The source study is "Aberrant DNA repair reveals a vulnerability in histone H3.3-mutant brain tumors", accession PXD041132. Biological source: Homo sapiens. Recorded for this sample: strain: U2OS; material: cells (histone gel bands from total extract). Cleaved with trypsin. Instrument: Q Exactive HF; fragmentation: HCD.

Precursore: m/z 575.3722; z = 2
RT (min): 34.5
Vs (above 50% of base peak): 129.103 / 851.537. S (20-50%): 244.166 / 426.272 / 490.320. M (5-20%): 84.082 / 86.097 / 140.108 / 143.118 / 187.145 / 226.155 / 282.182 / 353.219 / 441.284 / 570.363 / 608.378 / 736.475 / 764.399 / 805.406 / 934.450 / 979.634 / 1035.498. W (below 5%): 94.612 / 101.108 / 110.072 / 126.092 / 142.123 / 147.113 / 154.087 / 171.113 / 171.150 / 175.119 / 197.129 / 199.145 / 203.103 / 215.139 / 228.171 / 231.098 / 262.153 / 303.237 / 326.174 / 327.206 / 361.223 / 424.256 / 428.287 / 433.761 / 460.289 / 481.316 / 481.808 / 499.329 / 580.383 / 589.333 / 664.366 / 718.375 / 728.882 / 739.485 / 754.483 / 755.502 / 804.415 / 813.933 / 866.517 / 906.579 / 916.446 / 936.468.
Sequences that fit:
#1 AVKPK(prop)AAK(prop)PK (0.90)
Modified residues: propionylation on K5 and propionylation on K8; Elemental formula: C54H96N14O13; Monoisotopic mass: 1148.7281 Da; Mass error: +1.5 ppm; Intensity explained: 68%; Bond coverage: 8 of 9
What each peak is:
129.10	y1-H2O
851.54	y7
490.32	y8++
426.27	y7++
244.17	y2
608.38	int(PK(prop)AAK(prop))
84.08	imm K-NH3
143.12	a2
226.16	y2-H2O
570.36	y5
979.63	y8
353.22	b7-NH3++
282.18	b3-NH3
481.81	y8-NH3++
171.11	b2
754.48	y6
906.58	b8
424.26	int(PK(prop)AA)
428.29	y3
499.33	y4
481.32	y4-H2O
147.11	y1
327.21	int(K(prop)AA)
580.38	b5
101.11	imm K